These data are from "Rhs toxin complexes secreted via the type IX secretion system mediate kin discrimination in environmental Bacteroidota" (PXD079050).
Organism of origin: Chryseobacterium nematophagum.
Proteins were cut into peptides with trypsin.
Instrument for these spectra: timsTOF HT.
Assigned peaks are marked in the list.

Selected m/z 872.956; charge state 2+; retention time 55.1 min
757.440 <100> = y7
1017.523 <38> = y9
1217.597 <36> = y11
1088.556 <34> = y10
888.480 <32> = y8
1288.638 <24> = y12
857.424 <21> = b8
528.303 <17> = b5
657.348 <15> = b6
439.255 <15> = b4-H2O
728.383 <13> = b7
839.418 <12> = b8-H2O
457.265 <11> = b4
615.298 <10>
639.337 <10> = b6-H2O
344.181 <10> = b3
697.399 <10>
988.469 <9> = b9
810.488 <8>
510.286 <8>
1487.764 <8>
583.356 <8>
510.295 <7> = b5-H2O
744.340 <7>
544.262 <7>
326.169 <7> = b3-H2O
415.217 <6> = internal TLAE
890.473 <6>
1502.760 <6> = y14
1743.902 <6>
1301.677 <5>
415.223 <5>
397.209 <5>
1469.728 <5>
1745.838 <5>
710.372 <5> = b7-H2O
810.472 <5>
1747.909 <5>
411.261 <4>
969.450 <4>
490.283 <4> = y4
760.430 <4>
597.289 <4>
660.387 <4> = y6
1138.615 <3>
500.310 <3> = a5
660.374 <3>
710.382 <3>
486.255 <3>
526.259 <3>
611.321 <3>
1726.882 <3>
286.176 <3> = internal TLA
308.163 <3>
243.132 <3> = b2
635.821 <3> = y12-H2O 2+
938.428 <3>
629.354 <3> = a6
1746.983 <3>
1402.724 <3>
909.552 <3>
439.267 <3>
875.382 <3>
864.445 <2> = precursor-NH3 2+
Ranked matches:
  EITLAEAEMPGLMAIR	secure, 99%
Modified residues: none; Matched intensity: 73%; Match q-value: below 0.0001; Source protein: Adenosylhomocysteinase (ahcY, A0A3M7TG64); Position in protein: 24-39; Organism: Chryseobacterium nematophagum; Order not fixed by the main ion series: E1-I2, G11-L12, M13-R16